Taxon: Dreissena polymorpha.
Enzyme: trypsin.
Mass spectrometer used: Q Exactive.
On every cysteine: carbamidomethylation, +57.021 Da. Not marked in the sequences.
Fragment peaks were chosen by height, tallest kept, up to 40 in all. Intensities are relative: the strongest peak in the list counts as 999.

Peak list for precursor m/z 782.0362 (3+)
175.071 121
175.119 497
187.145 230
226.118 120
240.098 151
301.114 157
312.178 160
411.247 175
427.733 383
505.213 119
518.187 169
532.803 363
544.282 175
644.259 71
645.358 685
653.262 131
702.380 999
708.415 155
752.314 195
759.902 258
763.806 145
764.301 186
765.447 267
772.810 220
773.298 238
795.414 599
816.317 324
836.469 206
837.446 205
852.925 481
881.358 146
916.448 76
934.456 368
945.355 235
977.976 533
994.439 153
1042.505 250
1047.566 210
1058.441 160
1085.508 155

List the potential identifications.
1. SSSGASYDADNPQPLPGRPGSAGR [0.99]

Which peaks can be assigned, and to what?
175.071 b(2), 175.119 y(1), 226.118 internal PQ, 301.114 b(4)-H2O, 427.733 y(9)++, 532.803 y(11)++, 544.282 y(6), 645.358 y(13)++, 702.380 y(14)++, 795.414 y(16)++, 852.925 y(17)++, 934.456 y(18)++, 977.976 y(19)++, 1047.566 y(11)-NH3